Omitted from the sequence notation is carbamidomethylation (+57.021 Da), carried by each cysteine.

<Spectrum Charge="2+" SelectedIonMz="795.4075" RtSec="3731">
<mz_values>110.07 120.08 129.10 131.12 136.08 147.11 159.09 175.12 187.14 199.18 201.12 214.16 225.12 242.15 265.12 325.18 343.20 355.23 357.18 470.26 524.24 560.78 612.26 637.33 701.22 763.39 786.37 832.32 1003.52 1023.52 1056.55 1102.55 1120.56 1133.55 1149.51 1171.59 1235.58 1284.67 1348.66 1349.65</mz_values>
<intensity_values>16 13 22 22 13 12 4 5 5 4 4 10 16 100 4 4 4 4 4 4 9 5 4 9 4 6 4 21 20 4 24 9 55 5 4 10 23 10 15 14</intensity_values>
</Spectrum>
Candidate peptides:
1. LQIDPSGEIIEM(ox)TK (prob. 0.99)
Mods: oxidation on M12
Theoretical neutral mass: 1588.8018 Da
Share of listed intensity explained: 65%
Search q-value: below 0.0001
Protein match: Uncharacterized protein (100118825, A0A7M7G2V3)
Observed mass: 1588.800 Da
Residues the ladder does not order: L1-Q2, P5-I9, E11-T13
Marked peaks: 147.11: y1, 524.24: y4, 637.33: y5, 1120.56: y10, 560.78: y10²⁺, 1235.58: y11, 1348.66: y12, 242.15: b2, 355.23: b3, 470.26: b4, 129.10: y1-H2O, 1056.55: y10-CH4SO, 1102.55: y10-H2O, 1171.59: y11-CH4SO, 1284.67: y12-CH4SO, 225.12: b2-NH3, 214.16: a2, 357.18: internal-QID

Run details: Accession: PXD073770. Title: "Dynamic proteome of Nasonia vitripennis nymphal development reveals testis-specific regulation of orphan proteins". Sampled organism(s): Nasonia vitripennis. The peptides come from proteins digested with trypsin. The instrument was Q Exactive HF.